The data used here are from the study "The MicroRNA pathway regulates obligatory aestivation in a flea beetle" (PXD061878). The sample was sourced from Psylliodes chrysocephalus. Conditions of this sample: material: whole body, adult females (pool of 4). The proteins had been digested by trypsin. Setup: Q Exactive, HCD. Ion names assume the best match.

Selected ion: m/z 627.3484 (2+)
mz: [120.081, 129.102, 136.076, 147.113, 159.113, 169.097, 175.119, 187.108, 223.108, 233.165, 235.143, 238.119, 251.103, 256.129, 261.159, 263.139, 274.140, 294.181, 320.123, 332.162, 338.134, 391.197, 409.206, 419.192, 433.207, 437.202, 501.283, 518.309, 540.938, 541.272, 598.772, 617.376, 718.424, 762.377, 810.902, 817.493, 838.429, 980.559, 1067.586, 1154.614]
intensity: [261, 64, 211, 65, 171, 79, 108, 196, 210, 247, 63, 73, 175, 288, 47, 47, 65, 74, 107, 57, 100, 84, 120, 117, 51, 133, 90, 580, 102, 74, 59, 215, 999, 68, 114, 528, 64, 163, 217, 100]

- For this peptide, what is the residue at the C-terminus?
  Arginine, R.

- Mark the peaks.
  [(175.119, "y1"), (518.309, "y4"), (617.376, "y5"), (718.424, "y6"), (817.493, "y7"), (980.559, "y8"), (1067.586, "y9"), (1154.614, "y10"), (187.108, "b2"), (274.140, "b3"), (437.202, "b4"), (501.283, "y4-NH3"), (169.097, "b2-H2O"), (256.129, "b3-H2O"), (419.192, "b4-H2O"), (159.113, "a2"), (409.206, "a4"), (223.108, "internal SY-CO"), (235.143, "internal YV-CO"), (251.103, "internal SY"), (263.139, "internal YV"), (320.123, "internal SSY-H2O"), (338.134, "internal SSY"), (120.081, "immonium F"), (136.076, "immonium Y")]

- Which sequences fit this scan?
  1. VSSYVTVPFVR	confident, 99%

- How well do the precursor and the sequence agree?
  Against the calculated m/z of 627.3481, the error is +0.5 ppm.

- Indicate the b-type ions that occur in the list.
  b2, b3 and b4.

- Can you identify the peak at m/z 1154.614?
  The identity of the m/z 1154.614 peak is y10: the last 10 residues (SSYVTVPFVR), charge 1+.